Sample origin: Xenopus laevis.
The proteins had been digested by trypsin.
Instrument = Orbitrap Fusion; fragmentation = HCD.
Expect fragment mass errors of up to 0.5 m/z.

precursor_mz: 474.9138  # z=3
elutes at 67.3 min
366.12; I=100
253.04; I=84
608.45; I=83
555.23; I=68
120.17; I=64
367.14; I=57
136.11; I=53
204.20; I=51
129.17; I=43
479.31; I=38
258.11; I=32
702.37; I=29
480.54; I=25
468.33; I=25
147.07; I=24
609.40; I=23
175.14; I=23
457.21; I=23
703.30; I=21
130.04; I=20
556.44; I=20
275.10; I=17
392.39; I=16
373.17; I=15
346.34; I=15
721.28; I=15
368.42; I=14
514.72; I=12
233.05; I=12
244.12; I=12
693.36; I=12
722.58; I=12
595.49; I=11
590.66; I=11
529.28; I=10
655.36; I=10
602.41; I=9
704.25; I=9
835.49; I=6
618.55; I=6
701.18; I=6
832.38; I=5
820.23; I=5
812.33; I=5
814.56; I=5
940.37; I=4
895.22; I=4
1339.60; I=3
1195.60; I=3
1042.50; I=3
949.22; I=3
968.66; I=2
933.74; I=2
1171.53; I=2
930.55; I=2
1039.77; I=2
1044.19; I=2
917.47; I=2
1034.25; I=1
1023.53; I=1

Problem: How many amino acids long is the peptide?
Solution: 12 residues in total.

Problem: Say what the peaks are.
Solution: 147.07 [y1] | 204.20 [y2] | 367.14 [y3] | 468.33 [y4] | 555.23 [y5] | 702.37 [y6] | 253.04 [b2] | 366.12 [b3] | 479.31 [b4] | 608.45 [b5] | 721.28 [b6] | 129.17 [y1-H2O] | 120.17 [imm(F)] | 136.11 [imm(Y)] | 609.40 [b5+i]

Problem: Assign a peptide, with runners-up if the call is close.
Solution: DHILEIFSTYGK (99%)

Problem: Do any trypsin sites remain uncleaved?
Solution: It has none.